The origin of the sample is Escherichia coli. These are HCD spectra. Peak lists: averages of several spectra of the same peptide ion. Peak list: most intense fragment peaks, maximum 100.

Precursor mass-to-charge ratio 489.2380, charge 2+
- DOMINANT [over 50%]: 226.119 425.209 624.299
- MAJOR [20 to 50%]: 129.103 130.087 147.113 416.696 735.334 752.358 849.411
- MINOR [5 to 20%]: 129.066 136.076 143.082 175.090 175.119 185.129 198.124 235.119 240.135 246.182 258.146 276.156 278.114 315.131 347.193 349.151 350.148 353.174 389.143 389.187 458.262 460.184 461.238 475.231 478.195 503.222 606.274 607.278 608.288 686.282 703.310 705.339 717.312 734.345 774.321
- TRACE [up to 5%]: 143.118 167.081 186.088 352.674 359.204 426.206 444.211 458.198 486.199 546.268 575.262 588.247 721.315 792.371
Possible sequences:
1. GAPQYNAEK (prob. 99%)
Calculated monoisotopic mass: 976.4614 Da; Intensity explained: 78%; Bond coverage: 7 of 8; Protein match: Probable anaerobic dimethyl sulfoxide reductase chain YnfG (ynfG, P0AAJ1); Position in protein: 112-120; Residues the ladder does not order: G1-A2
Fragment annotation: b2 (129.066), y1-H2O (129.103), y1-NH3 (130.087), Imm-Y (136.076), y1 (147.113), int. NA (186.088), a3 (198.124), b3 (226.119), y2-H2O (258.146), y2 (276.156), int. YN (278.114), int. NAE (315.131), y3 (347.193), int. YNA (349.151), int. PQY (389.187), y7-NH3^2 (416.696), y7^2 (425.209), y4-NH3 (444.211), y4 (461.238), int. YNAE (478.195), int. PQYN (503.222), y5-NH3 (607.278), y5-NH3 13C (608.288), y5 (624.299), int. PQYNAE (703.310), y6-H2O (734.345), y6-NH3 (735.334), y6 (752.358), y7 (849.411)